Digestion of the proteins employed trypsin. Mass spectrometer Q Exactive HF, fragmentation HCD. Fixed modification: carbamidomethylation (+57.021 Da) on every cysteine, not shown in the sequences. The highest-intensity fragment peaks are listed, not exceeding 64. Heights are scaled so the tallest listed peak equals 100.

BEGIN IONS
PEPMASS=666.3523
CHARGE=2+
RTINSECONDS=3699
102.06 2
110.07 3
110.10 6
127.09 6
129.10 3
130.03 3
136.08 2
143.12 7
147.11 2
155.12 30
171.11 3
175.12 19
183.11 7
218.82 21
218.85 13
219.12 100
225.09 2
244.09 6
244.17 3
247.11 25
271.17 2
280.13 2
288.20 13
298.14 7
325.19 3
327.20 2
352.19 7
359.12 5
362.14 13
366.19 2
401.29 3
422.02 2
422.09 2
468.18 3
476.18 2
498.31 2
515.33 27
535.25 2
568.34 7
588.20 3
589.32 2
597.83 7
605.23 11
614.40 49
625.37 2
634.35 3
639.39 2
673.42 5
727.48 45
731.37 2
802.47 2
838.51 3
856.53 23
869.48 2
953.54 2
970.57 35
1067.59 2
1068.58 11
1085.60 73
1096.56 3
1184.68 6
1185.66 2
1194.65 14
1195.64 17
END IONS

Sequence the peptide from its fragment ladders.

The neutral mass calculated from the precursor m/z 666.3523 and charge 2+ is 1330.690 Da.

y ladder as read from the C-terminus, with water plus a proton (19.018) as the base:
y1 175.12: +156.10 = R
y2 288.20: +113.08 = L/I
y3 401.29: +113.09 = L/I
y4 515.33: +114.04 = N
y5 614.40: +99.07 = V
y6 727.48: +113.08 = L/I
y7 856.53: +129.05 = E
y8 970.57: +114.04 = N
y9 1085.60: +115.03 = D
y10 1184.68: +99.08 = V
Final y -> MH+: 147.02 = M(+15.99)

Start at 1.007 (a proton) and follow the b series from the N-terminus:
b2 247.11: +246.10 = a gap, perhaps M(+15.99) + V
b3 362.14: +115.03 = D
b4 476.18: +114.04 = N
b5 605.23: +129.05 = E

This spectrum was matched to M(ox)VDNEIVNILR, which has a computed mass of 1330.691 Da. Caveat: nothing in these steps tells L from I.

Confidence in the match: 0.99
Fragment matches: 102.06 is immonium E, 175.12 is y1, 183.11 is b2-CH4SO, 219.12 is a2, 244.09 is internal-NE, 247.11 is b2, 271.17 is y2-NH3, 288.20 is y2, 298.14 is b3-CH4SO, 327.20 is internal-IVN, 359.12 is internal-DNE, 362.14 is b3, 401.29 is y3, 476.18 is b4, 498.31 is y4-NH3, 515.33 is y4, 588.20 is b5-NH3, 605.23 is b5, 614.40 is y5, 634.35 is p-CH4SO^2, 727.48 is y6, 838.51 is y7-H2O, 856.53 is y7, 953.54 is y8-NH3, 970.57 is y8, 1067.59 is y9-H2O, 1068.58 is y9-NH3, 1085.60 is y9, 1184.68 is y10